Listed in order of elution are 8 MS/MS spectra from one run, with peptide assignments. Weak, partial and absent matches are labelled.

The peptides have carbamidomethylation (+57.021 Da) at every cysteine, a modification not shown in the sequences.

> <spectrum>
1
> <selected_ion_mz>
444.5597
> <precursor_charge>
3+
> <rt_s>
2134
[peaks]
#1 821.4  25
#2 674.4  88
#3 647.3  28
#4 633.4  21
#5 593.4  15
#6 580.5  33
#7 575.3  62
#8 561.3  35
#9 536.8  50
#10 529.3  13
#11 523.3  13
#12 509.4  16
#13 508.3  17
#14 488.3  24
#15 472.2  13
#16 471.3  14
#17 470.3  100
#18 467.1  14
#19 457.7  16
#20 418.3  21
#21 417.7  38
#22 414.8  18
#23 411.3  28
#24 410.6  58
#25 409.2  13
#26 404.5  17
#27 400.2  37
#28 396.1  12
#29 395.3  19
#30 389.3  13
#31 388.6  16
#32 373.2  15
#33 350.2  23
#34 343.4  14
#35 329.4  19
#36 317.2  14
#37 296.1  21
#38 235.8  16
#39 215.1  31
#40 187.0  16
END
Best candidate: [Formyl]-TENTRLGDNRK
Match probability: 0.85
Modified residues: formylation on the N-terminus
Protein: Filaggrin (FLG, P20930)
Stretches of unproven order: T1-N3, T4-K11
Ion assignments:
373.2 → b3

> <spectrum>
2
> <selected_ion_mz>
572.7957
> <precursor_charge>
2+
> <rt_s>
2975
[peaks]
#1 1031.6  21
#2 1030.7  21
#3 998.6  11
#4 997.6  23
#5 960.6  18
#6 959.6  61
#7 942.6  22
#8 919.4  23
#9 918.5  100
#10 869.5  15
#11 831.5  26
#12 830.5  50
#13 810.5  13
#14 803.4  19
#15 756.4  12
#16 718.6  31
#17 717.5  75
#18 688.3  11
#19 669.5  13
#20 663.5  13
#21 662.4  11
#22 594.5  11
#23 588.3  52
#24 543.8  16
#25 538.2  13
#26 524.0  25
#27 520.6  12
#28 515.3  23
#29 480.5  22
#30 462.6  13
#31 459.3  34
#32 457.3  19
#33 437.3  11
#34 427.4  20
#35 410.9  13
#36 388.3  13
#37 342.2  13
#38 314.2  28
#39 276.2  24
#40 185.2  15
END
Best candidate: LLDS[Formyl]LPSDTR
Match probability: 0.85
Modified residues: formylation on S4
Protein: Plasma protease C1 inhibitor (SERPING1, P05155)
Stretches of unproven order: L5-D8, T9-R10
Ion assignments:
276.2 → y2
688.3 → y6
803.4 → y7
918.5 → y8
1031.6 → y9
342.2 → b3
457.3 → b4
869.5 → b8
314.2 → a3
942.6 → a9
919.4 → y8 M+1

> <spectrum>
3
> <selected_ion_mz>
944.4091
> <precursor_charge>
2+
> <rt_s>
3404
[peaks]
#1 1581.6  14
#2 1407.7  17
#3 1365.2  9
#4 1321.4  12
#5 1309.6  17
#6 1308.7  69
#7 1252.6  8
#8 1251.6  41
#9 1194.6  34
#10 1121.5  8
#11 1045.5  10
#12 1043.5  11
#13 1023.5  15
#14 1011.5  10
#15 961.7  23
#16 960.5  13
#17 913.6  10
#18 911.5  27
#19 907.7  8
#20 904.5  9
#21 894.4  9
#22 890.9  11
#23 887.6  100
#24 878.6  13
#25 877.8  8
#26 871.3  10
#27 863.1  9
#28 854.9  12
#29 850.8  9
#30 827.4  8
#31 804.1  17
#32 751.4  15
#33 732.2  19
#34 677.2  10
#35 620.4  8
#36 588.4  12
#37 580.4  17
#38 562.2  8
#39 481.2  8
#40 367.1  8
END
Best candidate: NPDGD[Dehydrated]VGGPWCYTTNPR
Match probability: 0.60
Also possible: NPD[Dehydrated]GDVGGPWCYTTNPR (0.30)
Same sequence; the site is what is uncertain.
Protein: Plasminogen (PLG, P00747)
Ion assignments, taking the likeliest candidate:
588.4 → y5
751.4 → y6
911.5 → y7
1194.6 → y9
1251.6 → y10
1308.7 → y11
1407.7 → y12
887.6 → y16^2+
481.2 → b5
580.4 → b6
894.4 → y7-NH3
878.6 → y16-H2O^2+
367.1 → b4-NH3
562.2 → b6-H2O
620.4 → b7-NH3
677.2 → b8-NH3
960.5 → b10-NH3
1252.6 → y10 M+1
1309.6 → y11 M+1

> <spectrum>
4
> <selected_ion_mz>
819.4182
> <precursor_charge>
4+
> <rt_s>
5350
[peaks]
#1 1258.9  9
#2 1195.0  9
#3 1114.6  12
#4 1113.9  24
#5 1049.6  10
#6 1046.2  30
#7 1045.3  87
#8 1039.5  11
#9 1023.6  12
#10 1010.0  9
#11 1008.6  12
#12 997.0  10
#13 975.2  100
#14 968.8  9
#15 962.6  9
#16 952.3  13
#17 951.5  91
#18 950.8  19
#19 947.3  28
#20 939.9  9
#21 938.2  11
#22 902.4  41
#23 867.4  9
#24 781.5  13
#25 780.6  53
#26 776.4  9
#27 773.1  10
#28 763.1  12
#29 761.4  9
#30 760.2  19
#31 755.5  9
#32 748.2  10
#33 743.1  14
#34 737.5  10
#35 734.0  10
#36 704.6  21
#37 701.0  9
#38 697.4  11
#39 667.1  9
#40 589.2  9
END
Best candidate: [Formyl]-KPVAFSDYIHPVCLPDRETAASLLQAGYK
Match probability: 0.25
Ion assignments:
704.6 → y13^2+
947.3 → y17^2+
997.0 → y18^2+
1045.3 → y19^2+
697.4 → y19^3+
1113.9 → y20^2+
780.6 → y21^3+
902.4 → y24^3+
951.5 → y25^3+
975.2 → y26^3+
1049.6 → b9
755.5 → b7-H2O
867.4 → y16^2+ or y23-H2O^3+

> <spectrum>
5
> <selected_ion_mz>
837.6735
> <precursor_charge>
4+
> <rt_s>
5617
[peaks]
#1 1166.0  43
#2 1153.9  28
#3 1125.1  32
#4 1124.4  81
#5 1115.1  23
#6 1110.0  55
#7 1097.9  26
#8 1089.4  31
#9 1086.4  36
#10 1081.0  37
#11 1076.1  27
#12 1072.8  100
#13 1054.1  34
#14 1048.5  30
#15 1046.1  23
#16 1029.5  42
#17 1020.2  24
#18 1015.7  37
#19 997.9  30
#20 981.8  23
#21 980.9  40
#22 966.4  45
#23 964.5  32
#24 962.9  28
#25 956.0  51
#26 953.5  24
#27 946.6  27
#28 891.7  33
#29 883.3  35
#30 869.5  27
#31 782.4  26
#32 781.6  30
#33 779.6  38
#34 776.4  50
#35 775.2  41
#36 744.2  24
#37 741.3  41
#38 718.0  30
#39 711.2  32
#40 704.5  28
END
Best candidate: no reliable match

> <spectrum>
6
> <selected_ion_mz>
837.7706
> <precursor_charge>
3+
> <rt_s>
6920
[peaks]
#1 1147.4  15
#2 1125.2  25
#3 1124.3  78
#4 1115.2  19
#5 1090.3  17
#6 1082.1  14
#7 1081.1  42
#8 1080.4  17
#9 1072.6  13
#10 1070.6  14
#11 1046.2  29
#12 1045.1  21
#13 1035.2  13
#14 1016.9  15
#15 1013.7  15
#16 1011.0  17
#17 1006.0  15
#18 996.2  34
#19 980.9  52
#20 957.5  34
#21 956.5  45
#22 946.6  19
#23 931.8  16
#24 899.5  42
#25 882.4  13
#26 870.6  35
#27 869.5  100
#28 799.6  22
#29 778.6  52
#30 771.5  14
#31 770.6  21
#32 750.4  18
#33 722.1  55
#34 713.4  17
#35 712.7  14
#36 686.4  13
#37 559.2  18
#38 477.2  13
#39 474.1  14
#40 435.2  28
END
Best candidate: VTASDPLDTLGS[Formyl]EGALSPGGVASLLR
Match probability: 0.30
Ion assignments:
559.2 → y5
869.5 → y9
435.2 → y9^2+
956.5 → y10
750.4 → y16^2+
474.1 → b5
1013.7 → b10
1070.6 → b11
686.4 → b14^2+
722.1 → b15^2+
778.6 → b16^2+
882.4 → b9-H2O
957.5 → y10 M+1

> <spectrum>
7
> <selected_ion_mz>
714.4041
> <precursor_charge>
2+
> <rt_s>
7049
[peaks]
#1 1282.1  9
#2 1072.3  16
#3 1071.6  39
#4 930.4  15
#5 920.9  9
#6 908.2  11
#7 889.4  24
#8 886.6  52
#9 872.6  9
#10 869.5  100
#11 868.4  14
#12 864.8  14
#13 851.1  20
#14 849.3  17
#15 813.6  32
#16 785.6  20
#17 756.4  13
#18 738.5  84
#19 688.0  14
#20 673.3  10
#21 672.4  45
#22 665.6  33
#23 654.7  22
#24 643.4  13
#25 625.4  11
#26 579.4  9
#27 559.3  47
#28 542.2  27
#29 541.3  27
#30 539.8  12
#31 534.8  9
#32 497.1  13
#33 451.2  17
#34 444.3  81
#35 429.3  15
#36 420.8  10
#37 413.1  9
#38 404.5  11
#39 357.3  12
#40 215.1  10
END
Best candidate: [Formyl]-TLADLTLLDSPIK
Match probability: 0.90
Modified residues: formylation on the N-terminus
Protein: Apolipoprotein B-100 (APOB, P04114)
Stretches of unproven order: T1-D4, P11-K13
Ion assignments:
357.3 → y3
444.3 → y4
559.3 → y5
672.4 → y6
785.6 → y7
886.6 → y8
429.3 → b4
542.2 → b5
643.4 → b6
756.4 → b7
869.5 → b8
1071.6 → b10
541.3 → y5-H2O
625.4 → b6-H2O
738.5 → b7-H2O
215.1 → a2
673.3 → y6 M+1

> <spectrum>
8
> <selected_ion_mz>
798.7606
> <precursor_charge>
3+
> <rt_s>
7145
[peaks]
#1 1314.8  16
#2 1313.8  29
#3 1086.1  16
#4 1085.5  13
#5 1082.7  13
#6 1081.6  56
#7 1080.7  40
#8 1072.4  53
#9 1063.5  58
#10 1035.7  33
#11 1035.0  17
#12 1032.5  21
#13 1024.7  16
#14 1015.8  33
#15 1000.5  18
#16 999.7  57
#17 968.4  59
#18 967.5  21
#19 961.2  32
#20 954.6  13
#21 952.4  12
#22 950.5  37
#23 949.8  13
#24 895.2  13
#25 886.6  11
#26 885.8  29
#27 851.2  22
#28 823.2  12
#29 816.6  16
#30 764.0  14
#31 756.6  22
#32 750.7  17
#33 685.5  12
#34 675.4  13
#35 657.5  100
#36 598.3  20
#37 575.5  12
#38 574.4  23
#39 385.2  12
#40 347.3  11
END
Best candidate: [Formyl]-VPTADLEDVLPLAEDITNILSK
Match probability: 0.30
Ion assignments:
347.3 → y3
574.4 → y5
675.4 → y6
1032.5 → y9
1313.8 → y12
657.5 → y12^2+
885.8 → y16^2+
999.7 → y18^2+
1035.0 → y19^2+
968.4 → b9
1081.6 → b10
1024.7 → b19^2+
950.5 → b9-H2O
1063.5 → b10-H2O
1015.8 → b19-H2O^2+
1085.5 → y20^2+ or y10-H2O
1082.7 → b10 M+1
1314.8 → y12 M+1

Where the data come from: Sample species: Homo sapiens. Plasma proteomics of human participants challenged with wild-type toxigenic or toxin-negative Salmonella Typhi, compared with uninfected baseline samples. The study asks which host proteins are released in response to typhoid toxin during bacteraemia. Experimental condition: material: blood plasma, immunodepleted of 14 abundant proteins. Digestion was done with trypsin. MS2 spectra: CID, acquired on LTQ Orbitrap Elite. Fragments were measured at unit resolution, so match them within 0.5 m/z.